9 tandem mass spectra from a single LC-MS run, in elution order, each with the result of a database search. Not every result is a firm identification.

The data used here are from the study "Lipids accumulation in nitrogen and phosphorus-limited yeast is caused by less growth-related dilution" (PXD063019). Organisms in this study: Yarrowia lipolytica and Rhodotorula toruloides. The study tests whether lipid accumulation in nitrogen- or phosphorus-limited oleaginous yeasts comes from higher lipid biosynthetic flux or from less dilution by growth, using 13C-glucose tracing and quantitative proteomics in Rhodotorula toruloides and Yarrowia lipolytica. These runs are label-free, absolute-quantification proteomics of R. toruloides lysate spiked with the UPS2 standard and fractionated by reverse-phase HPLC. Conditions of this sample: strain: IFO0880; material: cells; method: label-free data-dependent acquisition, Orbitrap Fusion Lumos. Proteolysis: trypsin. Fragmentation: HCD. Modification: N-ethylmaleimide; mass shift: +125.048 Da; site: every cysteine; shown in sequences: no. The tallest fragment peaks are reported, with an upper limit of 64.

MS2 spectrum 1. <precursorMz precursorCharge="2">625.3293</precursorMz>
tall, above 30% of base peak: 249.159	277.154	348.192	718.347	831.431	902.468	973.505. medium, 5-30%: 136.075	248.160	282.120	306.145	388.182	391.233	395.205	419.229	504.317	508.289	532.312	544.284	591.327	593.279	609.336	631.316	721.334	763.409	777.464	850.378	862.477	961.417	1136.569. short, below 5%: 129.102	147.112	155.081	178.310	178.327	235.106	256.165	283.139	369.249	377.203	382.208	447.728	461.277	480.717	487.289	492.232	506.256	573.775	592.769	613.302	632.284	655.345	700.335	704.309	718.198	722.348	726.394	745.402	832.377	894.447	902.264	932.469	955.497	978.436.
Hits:
1) LYAAISSRPGQS	high, 99%
Assigned peaks: y4 (388.182), y5 (544.284), y6 (631.316), y7 (718.347), y8 (831.431), y9 (902.468), y10 (973.505), y11 (1136.569), b2 (277.154), b3 (348.192), b4 (419.229), b5 (532.312), b8 (862.477), y6-H2O (613.302), y7-H2O (700.335), y10-H2O (955.497), a2 (249.159), a4 (391.233), a5 (504.317), int(PG) (155.081), int(YA) (235.106), int(AAI) (256.165), int(PGQ) (283.139), int(YAA) (306.145), Y immonium (136.075)

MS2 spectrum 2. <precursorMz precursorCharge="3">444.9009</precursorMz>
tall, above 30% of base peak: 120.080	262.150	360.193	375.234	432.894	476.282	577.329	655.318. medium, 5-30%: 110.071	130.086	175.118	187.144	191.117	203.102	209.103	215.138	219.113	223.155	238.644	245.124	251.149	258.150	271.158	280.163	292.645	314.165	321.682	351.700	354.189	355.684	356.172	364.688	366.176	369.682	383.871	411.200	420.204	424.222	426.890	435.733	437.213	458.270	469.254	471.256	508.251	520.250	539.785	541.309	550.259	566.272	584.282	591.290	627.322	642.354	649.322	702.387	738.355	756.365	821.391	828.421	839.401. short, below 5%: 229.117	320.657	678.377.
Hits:
1) FAHLDATTTLSR	high, 99%
Assigned peaks: y1 (175.118), y2 (262.150), y3 (375.234), y4 (476.282), y4++ (238.644), y5 (577.329), y6 (678.377), b2 (219.113), b3 (356.172), b4 (469.254), b5 (584.282), b5++ (292.645), b6 (655.318), b7 (756.365), y2-NH3 (245.124), y4-H2O (458.270), y5-H2O++ (280.163), b5-H2O (566.272), b7-H2O (738.355), b7-H2O++ (369.682), b8-H2O (839.401), b8-H2O++ (420.204), a2 (191.117), a6 (627.322), int(TL-CO) (187.144), int(TT) (203.102), int(AH) (209.103), int(TL) (215.138), int(HL-CO) (223.155), int(LD) (229.117), int(HL) (251.149), int(HLD) (366.176), int(AHLD) (437.213), H immonium (110.071), F immonium (120.080)

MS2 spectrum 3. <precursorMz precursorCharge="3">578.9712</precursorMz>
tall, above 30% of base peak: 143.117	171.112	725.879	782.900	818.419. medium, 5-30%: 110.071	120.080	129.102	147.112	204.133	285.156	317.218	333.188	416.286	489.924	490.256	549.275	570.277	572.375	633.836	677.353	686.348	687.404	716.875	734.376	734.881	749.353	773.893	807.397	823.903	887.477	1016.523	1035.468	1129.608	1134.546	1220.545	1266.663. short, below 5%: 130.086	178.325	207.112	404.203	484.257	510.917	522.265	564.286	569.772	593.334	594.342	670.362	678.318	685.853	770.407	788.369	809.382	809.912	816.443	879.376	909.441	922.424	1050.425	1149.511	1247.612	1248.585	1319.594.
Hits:
1) VANPSHLEAEDGVVLGK	high, 99%
Assigned peaks: y1 (147.112), y2 (204.133), y3 (317.218), y4 (416.286), y6 (572.375), y7 (687.404), y8 (816.443), y9 (887.477), y10 (1016.523), y11 (1129.608), y12 (1266.663), y12++ (633.836), y13++ (677.353), y14++ (725.879), y14+++ (484.257), y15++ (782.900), y16++ (818.419), b2 (171.112), b3 (285.156), b12 (1220.545), y1-H2O (129.102), y1-NH3 (130.086), y14-H2O++ (716.875), y15-H2O++ (773.893), y16-NH3++ (809.912), a2 (143.117), H immonium (110.071)

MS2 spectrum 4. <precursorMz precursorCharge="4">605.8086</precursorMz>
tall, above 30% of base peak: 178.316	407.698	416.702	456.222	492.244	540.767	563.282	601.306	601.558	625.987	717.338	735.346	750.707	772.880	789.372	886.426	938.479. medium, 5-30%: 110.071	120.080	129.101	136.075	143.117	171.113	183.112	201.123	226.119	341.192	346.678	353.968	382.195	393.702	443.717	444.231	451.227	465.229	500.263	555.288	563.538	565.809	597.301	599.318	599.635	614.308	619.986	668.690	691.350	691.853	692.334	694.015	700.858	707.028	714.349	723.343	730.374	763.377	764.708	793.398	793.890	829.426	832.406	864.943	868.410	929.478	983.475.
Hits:
1) GLMDKPTNVRN[Deamidated]MSVIAHVDHGK	medium, 75%
2) GLMDKPTN[Deamidated]VRNMSVIAHVDHGK	very low, 20%
Assigned peaks, assuming the first: y3 (341.192), y4 (456.222), y5 (555.288), y6++ (346.678), y7 (763.377), y7++ (382.195), y11++ (597.301), y17++ (938.479), y17+++ (625.987), y18+++ (668.690), y19+++ (707.028), y20+++ (750.707), y20++++ (563.282), b2 (171.113), b11++ (614.308), b13++ (723.343), b14++ (772.880), b15++ (829.426), b16++ (864.943), b19+++ (694.015), y1-H2O (129.101), y17-H2O++ (929.478), b13-H2O++ (714.349), a2 (143.117), prec-H2O++++ (601.306), prec-NH3++++ (601.558), H immonium (110.071), y20++++ isotope (563.538)

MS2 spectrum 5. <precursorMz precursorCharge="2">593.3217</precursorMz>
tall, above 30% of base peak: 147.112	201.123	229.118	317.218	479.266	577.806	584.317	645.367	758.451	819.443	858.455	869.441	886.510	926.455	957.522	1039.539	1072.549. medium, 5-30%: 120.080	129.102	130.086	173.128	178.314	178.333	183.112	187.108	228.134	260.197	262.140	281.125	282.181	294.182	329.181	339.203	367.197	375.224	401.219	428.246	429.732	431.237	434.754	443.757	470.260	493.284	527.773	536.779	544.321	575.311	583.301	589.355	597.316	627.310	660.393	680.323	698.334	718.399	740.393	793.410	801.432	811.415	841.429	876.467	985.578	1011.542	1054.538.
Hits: no reliable match

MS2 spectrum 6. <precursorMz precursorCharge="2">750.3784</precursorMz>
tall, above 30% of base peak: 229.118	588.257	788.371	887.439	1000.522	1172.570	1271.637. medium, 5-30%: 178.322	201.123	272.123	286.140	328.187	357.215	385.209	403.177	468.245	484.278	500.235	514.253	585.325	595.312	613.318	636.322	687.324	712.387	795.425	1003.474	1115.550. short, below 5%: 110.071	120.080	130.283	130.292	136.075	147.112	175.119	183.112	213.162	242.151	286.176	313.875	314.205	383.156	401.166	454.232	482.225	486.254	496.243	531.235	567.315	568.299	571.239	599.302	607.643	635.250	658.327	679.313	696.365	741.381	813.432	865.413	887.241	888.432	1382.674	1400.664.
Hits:
1) VEVGDIVTVGQCR	high, 99%
Assigned peaks: y1 (175.119), y2 (403.177), y3 (531.235), y4 (588.257), y5 (687.324), y6 (788.371), y7 (887.439), y8 (1000.522), y9 (1115.550), y10 (1172.570), y11 (1271.637), y11++ (636.322), b2 (229.118), b3 (328.187), b4 (385.209), b5 (500.235), b6 (613.318), b7 (712.387), b8 (813.432), y12-H2O (1382.674), b5-H2O (482.225), b6-H2O (595.312), b8-H2O (795.425), a2 (201.123), a4 (357.215), a6 (585.325), int(VGD) (272.123), int(EVG) (286.140), int(IVT) (314.205), int(EVGD) (401.166)

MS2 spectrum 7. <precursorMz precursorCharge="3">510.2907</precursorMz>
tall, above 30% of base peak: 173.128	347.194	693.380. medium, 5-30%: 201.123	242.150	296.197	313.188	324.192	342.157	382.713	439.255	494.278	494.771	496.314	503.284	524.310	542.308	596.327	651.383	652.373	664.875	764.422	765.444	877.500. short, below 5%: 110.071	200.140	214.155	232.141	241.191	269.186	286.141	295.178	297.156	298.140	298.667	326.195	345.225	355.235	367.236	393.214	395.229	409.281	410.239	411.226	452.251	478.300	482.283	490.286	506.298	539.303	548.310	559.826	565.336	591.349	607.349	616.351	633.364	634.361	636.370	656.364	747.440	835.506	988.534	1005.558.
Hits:
1) SLN[Ammonia-loss]LLQLAPGGHLGR	medium, 70%
Assigned peaks: y2 (232.141), y3 (345.225), y4 (482.283), y5 (539.303), y6 (596.327), y6++ (298.667), y7 (693.380), y7++ (347.194), y8 (764.422), y8++ (382.713), y9 (877.500), y9++ (439.255), y10 (1005.558), y10++ (503.284), y11++ (559.826), y13++ (664.875), b2 (201.123), b3 (298.140), b4 (411.226), b5 (524.310), b6 (652.373), b7 (765.444), y10-NH3 (988.534), y10-NH3++ (494.771), y13-NH3++ (656.364), b4-H2O (393.214), b5-H2O (506.298), b6-H2O (634.361), b7-H2O (747.440), a2 (173.128), a5 (496.314), int(LQ-CO) (214.155), int(LQ) (242.150), int(QLA) (313.188), int(LN[Ammonia-loss]L) (324.192), int(LLQ) (355.235), int(QLAP) (410.239), int(N[Ammonia-loss]LLQ) (452.251), H immonium (110.071)

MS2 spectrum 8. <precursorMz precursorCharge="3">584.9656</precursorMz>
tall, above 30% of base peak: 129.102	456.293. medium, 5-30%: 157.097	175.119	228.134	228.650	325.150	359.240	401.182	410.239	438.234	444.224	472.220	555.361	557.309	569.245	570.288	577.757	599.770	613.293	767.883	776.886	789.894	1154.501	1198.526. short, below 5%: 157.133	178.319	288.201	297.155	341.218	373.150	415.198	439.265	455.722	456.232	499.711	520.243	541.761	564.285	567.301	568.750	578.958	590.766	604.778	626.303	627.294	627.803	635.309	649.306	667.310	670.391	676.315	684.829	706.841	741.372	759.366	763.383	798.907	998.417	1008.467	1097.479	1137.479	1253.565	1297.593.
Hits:
1) GVAINFVTQEDVPALR and an aluminium ion in place of three protons (+23.958 Da), position not fixed by the fragments	fairly high, 90%
Assigned peaks: y1 (175.119), y2 (288.201), y3 (359.240), y4 (456.293), y4++ (228.650), y5 (555.361), y6 (670.391), y12++ (706.841), y13++ (763.383), y14++ (798.907), b2 (157.097), b3 (228.134), b4 (341.218), b11 (1198.526), b12 (1297.593), y4-NH3 (439.265), y14-H2O++ (789.894), b5-NH3 (438.234), a2 (129.102), prec-H2O+++ (578.958)

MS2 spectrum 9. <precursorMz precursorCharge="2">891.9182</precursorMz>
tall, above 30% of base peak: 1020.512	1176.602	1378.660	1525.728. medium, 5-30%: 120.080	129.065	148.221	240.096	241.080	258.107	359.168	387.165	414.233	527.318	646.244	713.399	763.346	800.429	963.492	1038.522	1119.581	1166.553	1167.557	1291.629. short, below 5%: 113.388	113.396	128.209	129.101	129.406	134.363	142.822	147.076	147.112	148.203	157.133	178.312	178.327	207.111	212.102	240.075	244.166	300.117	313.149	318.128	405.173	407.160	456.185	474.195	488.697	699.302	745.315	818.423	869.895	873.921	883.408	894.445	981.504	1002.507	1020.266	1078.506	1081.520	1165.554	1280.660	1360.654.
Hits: not identified